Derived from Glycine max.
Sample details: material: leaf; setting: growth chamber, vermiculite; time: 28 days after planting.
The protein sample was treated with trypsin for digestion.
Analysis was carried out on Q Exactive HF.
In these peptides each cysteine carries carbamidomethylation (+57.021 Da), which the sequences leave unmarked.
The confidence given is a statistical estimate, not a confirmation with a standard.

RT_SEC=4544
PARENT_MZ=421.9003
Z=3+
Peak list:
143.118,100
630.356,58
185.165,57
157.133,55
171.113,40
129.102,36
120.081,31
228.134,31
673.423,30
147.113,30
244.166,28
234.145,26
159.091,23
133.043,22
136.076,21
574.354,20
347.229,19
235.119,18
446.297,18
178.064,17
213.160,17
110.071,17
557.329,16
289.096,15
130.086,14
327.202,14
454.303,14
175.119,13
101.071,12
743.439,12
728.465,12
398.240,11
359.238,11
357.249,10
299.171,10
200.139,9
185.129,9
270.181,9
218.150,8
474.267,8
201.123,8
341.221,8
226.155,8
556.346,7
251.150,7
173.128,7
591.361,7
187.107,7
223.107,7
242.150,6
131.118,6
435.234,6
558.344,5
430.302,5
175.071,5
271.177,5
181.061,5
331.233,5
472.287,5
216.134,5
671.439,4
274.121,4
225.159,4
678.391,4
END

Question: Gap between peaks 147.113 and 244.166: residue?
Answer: Peak-to-peak difference 97.053; matches proline (P), residue mass 97.053.

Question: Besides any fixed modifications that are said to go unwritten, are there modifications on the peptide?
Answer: No reportable modification.

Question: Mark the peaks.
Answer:
y1 147.113
y2 244.166
y3 357.249
y5 591.361
y6 678.391
b2 185.129
y1-H2O 129.102
y1-NH3 130.086
y2-H2O 226.155
a2 157.133
Imm-Q 101.071
Imm-H 110.071
Imm-C(cam) 133.043

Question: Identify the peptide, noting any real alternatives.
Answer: ALCQLSPHLPK (firm, 98%)